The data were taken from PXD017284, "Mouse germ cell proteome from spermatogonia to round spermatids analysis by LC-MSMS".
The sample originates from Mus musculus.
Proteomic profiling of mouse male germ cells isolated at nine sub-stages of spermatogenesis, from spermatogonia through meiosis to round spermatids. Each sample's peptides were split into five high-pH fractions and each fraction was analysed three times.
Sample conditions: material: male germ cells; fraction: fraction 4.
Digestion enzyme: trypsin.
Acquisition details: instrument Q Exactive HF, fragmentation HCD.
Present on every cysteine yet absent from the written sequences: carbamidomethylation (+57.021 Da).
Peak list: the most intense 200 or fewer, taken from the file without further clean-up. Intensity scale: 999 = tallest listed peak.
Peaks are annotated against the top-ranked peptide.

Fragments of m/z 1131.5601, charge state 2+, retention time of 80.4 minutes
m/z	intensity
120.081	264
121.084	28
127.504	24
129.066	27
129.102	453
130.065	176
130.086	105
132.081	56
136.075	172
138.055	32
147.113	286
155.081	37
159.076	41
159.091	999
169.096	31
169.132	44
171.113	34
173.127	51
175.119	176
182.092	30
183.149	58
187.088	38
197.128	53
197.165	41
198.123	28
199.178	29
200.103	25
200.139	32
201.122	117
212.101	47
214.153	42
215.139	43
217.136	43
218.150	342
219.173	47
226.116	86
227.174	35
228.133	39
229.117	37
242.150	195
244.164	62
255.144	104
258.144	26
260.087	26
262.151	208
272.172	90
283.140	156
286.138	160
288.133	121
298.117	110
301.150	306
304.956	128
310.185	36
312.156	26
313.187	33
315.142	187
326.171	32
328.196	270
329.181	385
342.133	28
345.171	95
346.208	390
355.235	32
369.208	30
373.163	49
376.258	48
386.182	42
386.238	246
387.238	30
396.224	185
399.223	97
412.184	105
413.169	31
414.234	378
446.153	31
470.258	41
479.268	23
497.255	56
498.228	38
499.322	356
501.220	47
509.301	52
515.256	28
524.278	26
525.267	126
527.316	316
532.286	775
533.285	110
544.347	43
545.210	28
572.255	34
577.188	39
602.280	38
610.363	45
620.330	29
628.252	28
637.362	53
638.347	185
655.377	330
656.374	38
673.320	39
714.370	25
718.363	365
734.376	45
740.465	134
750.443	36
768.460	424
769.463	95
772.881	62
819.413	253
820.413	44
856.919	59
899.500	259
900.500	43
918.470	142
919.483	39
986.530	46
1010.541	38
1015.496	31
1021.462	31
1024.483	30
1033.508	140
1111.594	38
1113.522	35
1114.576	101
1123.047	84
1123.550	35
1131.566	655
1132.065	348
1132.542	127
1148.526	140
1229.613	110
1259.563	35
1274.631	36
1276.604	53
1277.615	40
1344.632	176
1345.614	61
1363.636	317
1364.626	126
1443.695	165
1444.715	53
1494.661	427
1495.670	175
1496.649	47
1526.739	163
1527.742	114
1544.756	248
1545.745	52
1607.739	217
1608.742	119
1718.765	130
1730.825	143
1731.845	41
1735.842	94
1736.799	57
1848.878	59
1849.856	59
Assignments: y1 147.113; y2 218.150; y3 346.208; y4 532.286; y5 718.363; y6 819.413; y7 918.470; y8 1033.508; y9 1148.526; y10 1276.604; y11 1363.636; y12 1494.661; y13 1607.739; y15 1848.878; b3 301.150; b4 414.234; b5 527.316; b6 655.377; b7 768.460; b8 899.500; b9 986.530; b10 1114.576; b11 1229.613; b12 1344.632; b13 1443.695; b14 1544.756; b14^2+ 772.881; b15 1730.825; y1-H2O 129.102; y1-NH3 130.086; y2-H2O 200.139; y2-NH3 201.122; y3-H2O 328.196; y3-NH3 329.181; y4-NH3 515.256; y8-H2O 1015.496; y10-NH3 1259.563; y11-H2O 1345.614; y11-H2O^2+ 673.320; y14-NH3 1718.765; b2-NH3 169.096; b3-H2O 283.140; b4-H2O 396.224; b5-H2O 509.301; b6-H2O 637.362; b6-NH3 638.347; b7-H2O 750.443; b14-H2O 1526.739; b15-H2O^2+ 856.919; a4 386.238; a5 499.322; a7 740.465; prec-NH3^2+ 1123.047; prec^2+ 1131.566; internal IL-CO 199.178; internal QA 200.103; internal LQ-CO 214.153; internal IL 227.174; internal DI 229.117; internal LQ 242.150; internal GDI 286.138; internal TW 288.133; internal WQ 315.142; internal WW-CO 345.171; internal ILQ 355.235; internal WW 373.163; internal WQA 386.182; internal GDIL 399.223; internal SQDD 446.153; internal DILQ 470.258; internal WWQ 501.220; internal WWQA 572.255; Imm-W 159.091; a4 iso1 387.238; y4 iso1 533.285; b6 iso1 656.374; b7 iso1 769.463; y6 iso1 820.413; b8 iso1 900.500; prec-NH3^2+ iso1 1123.550; prec^2+ iso1 1132.065; y10 iso1 1277.615; y12 iso1 1495.670; b14-H2O iso1 1527.742; y13 iso1 1608.742
Potential peptides:
#1 KGDILQIMSQDDVTWWQAK, 0.99
Modifications: none; Molecular formula: C101H156N26O31S; Monoisotopic mass: 2261.1151 Da; Precursor error: -4.2 ppm; Explained intensity: 77%; Precursor neutral mass: 2261.106 Da